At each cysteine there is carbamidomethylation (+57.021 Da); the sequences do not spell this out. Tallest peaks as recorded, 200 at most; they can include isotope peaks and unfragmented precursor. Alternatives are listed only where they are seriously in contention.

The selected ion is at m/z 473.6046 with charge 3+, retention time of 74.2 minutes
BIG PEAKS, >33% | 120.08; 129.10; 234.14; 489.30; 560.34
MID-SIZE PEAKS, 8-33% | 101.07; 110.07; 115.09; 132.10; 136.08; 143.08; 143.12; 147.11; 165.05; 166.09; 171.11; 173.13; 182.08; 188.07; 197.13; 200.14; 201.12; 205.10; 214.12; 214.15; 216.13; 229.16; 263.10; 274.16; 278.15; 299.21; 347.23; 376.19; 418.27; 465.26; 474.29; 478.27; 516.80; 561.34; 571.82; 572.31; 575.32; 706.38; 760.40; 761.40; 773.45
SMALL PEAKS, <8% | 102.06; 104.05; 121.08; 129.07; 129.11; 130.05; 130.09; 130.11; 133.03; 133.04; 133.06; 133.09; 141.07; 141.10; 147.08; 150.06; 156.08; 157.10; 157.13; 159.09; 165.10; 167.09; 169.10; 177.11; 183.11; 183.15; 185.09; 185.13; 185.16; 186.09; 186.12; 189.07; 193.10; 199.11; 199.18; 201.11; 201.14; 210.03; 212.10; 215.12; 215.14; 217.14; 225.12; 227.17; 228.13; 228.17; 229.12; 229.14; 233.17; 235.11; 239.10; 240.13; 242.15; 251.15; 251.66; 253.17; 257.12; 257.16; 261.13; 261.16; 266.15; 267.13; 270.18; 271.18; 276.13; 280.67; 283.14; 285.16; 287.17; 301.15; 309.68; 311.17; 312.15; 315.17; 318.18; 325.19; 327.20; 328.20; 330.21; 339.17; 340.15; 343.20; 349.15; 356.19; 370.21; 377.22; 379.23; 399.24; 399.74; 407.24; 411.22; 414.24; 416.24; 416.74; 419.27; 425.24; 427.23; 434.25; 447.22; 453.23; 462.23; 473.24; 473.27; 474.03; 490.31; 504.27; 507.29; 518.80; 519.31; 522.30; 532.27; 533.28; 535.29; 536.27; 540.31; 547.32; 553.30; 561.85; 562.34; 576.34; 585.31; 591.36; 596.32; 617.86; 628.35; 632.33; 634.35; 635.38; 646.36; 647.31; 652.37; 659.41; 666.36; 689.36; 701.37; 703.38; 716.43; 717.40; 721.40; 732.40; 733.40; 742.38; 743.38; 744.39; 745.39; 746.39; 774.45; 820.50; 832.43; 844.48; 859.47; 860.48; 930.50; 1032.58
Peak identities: 147.11 is y1; 234.14 is y2; 347.23 is y3; 418.27 is y4; 489.30 is y5; 560.34 is y6; 280.67 is y6++; 659.41 is y7; 330.21 is y7++; 716.43 is y8; 773.45 is y9; 844.48 is y10; 200.14 is b2; 315.17 is b3; 462.23 is b4; 575.32 is b5; 646.36 is b6; 703.38 is b7; 760.40 is b8; 859.47 is b9; 930.50 is b10; 129.10 is y1-H2O; 130.09 is y1-NH3; 216.13 is y2-H2O; 201.12 is y4-NH3++; 414.24 is y10-NH3++; 183.11 is b2-NH3; 742.38 is b8-H2O; 287.17 is a3; 732.40 is a8; 186.09 is int. AGG; 214.12 is int. GGV; 228.13 is int. GVA; 242.15 is int. LAG; 285.16 is int. AGGV; 327.20 is int. AAAI; 343.20 is int. AAIS; 376.19 is int. DFL; 447.22 is int. DFLA; 120.08 is imm F; 121.08 is imm F iso1; 201.14 is b2 iso1; 215.12 is int. GGV iso1; 217.14 is y2-H2O iso1; 419.27 is y4 iso1; 490.31 is y5 iso1; 561.34 is y6 iso1; 562.34 is y6 iso2; 743.38 is b8-H2O iso1; 744.39 is b8-H2O iso2; 761.40 is b8 iso1; 774.45 is y9 iso1; 860.48 is b9 iso1
Suggested sequence: AKDFLAGGVAAAISK
Estimated confidence: 0.99
Alternatives: -
Mods: none
Elemental formula: C64H107N17O19
Calculated monoisotopic mass: 1417.7929 Da
Share of listed intensity explained: 45%
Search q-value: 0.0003
Species: Homo sapiens
Neutral mass: 1417.792 Da
Residues the ladder does not order: A1-K2

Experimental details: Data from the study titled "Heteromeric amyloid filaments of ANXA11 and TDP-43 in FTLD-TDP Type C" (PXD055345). Sample from Homo sapiens. Proteins were proteolysed with chymotrypsin. Acquired on Q Exactive Plus with HCD.